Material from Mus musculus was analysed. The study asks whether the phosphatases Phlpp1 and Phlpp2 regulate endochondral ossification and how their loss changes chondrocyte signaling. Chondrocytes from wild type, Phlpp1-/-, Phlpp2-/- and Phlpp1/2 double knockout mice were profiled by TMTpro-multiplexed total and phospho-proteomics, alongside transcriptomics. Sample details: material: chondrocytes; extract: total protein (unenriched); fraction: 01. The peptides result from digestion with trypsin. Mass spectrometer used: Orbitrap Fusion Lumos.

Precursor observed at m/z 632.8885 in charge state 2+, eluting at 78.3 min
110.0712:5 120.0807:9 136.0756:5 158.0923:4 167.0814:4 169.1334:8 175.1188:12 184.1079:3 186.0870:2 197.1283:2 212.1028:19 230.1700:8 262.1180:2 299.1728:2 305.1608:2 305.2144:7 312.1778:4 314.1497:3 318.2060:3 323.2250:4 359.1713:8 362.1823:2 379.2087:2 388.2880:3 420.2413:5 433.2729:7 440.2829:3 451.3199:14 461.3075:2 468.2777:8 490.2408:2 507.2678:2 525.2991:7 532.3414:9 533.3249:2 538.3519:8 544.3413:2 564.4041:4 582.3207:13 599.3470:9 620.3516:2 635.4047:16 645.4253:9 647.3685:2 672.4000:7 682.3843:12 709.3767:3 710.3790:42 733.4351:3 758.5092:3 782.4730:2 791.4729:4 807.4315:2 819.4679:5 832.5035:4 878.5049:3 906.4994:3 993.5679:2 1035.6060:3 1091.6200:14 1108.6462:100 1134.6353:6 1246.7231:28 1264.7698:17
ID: (+304.21)-QVIIQGFR [90%]
Precursor mass error: +0.0 ppm | Intensity explained: 19% | Cleavages seen: 6 of 7 | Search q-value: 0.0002 | Species: Mus musculus | Precursor neutral mass: 1263.762 Da | Residues the ladder does not order: G6-F7
Peaks accounted for:
ion	m/z
imm. F	120.0807
y1-NH3	158.0923
y1	175.1188
y2-NH3	305.1608
cleaved tag	305.2144
y3-NH3	362.1823
y3	379.2087
b1	433.2729
y4-NH3	490.2408
y4	507.2678
b2	532.3414
y5	620.3516
b3	645.4253
y6	733.4351
b4	758.5092
y7	832.5035
prec	1264.7698
Further peaks fit a co-eluting peptide: (+304.21)-YGGQPVPNFPSK(+304.21) (3+, m/z 633.69): y1 451.3199, b2 525.2991, y2 538.3519, b3 582.3207, y3 635.4047, b4 710.3790, y4 782.4730, b5 807.4315, b6 906.4994, y6 993.5679